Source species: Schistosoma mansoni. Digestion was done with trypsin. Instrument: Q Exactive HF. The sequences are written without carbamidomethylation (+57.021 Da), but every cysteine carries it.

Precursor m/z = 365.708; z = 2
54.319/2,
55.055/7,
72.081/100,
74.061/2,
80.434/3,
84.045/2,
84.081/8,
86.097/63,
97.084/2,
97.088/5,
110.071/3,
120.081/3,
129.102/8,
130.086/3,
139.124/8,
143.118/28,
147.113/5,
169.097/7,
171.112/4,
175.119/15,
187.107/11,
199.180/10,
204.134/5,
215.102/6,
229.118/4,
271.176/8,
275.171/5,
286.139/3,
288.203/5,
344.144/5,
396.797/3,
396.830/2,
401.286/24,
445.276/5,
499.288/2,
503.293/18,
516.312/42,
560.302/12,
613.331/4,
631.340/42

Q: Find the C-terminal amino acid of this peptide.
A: Lysine, written K.

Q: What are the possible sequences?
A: {"GLDGLAGK": "99%"}

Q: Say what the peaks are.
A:
147.113  y1
204.134  y2
275.171  y3
445.276  y5
560.302  y6
171.112  b2
286.139  b3
129.102  y1-H2O
130.086  y1-NH3
187.107  y2-NH3
143.118  a2
84.081  Imm-K-NH3
86.097  Imm-L/I

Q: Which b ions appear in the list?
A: b2 and b3.

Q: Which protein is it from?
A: Collagen IV NC1 domain-containing protein (A0A5K4F2I7), residues 531 to 538.

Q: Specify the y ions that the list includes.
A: y1, y2, y3, y5 and y6.

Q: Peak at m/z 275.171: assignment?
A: The m/z 275.171 peak is y3, meaning the last 3 residues (AGK), charge 1+.